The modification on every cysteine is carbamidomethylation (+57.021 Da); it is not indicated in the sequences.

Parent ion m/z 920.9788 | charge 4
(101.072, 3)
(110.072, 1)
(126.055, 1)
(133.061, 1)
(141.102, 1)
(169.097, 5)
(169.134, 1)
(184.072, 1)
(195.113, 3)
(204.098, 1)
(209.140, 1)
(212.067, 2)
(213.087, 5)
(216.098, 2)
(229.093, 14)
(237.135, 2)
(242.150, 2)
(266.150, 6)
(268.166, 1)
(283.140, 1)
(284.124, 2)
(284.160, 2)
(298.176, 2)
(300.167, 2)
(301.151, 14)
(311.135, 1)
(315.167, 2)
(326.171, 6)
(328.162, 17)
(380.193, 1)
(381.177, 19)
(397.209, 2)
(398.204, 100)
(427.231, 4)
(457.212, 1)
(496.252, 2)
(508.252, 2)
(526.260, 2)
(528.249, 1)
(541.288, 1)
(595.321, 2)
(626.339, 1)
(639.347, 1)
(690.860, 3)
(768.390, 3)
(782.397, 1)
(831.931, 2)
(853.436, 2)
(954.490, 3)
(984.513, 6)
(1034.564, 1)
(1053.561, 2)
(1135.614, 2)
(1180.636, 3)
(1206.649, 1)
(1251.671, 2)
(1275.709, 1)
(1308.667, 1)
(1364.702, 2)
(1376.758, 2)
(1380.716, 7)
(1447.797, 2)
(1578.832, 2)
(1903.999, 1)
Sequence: NNVVSVNKEPVAEPDIMATN(+0.98)GVVHVITNVLQPPAN [0.85] or NNVVSVNKEPVAEPDIMATNGVVHVITN(+0.98)VLQPPAN [0.15]
Precursor mass error: -0.5 ppm | Explained intensity: 89% | From protein: Transforming growth factor-beta-induced protein ig-h3 (TGFBI, Q15582) | Neutral mass: 3679.886 Da
Fragment assignments (first sequence):
(101.072, 3) <imm Q>
(110.072, 1) <imm H>
(126.055, 1) <?>
(133.061, 1) <y1>
(141.102, 1) <int(PA-28)>
(169.097, 5) <int(PA)>
(169.134, 1) <?>
(184.072, 1) <?>
(195.113, 3) <int(PP)>
(204.098, 1) <y2>
(209.140, 1) <int(VH-28)>
(212.067, 2) <b2-17>
(213.087, 5) <int(PD)>
(216.098, 2) <int(TN)>
(229.093, 14) <b2>
(237.135, 2) <int(VH)>
(242.150, 2) <int(LQ)>
(266.150, 6) <int(PPA)>
(268.166, 1) <int(PVA)>
(283.140, 1) <y3-18>
(284.124, 2) <y3-17>
(284.160, 2) <?>
(298.176, 2) <?>
(300.167, 2) <a3>
(301.151, 14) <y3>
(311.135, 1) <b3-17>
(315.167, 2) <int(TNV)>
(326.171, 6) <int(EPV)>
(328.162, 17) <b3>
(380.193, 1) <y4-18>
(381.177, 19) <y4-17>
(397.209, 2) <int(EPVA)>
(398.204, 100) <y4>
(427.231, 4) <b4>
(457.212, 1) <int(PDIM)>
(496.252, 2) <b5-18>
(508.252, 2) <?>
(526.260, 2) <y5>
(528.249, 1) <int(PDIMA)>
(541.288, 1) <b10(2+)>
(595.321, 2) <b6-18>
(626.339, 1) <b12(2+)>
(639.347, 1) <y6>
(690.860, 3) <b13(2+)>
(768.390, 3) <?>
(782.397, 1) <?>
(831.931, 2) <?>
(853.436, 2) <b16(2+)>
(954.490, 3) <b18(2+)>
(984.513, 6) <b9>
(1034.564, 1) <?>
(1053.561, 2) <?>
(1135.614, 2) <?>
(1180.636, 3) <b11>
(1206.649, 1) <?>
(1251.671, 2) <b12>
(1275.709, 1) <?>
(1308.667, 1) <?>
(1364.702, 2) <b26(2+)>
(1376.758, 2) <?>
(1380.716, 7) <b13>
(1447.797, 2) <?>
(1578.832, 2) <?>
(1903.999, 1) <?>

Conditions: The sample derives from Homo sapiens. Recorded for this sample: material: bladder tissue; method: LC-MS/MS, Q Exactive HF. Fragmentation technique: HCD.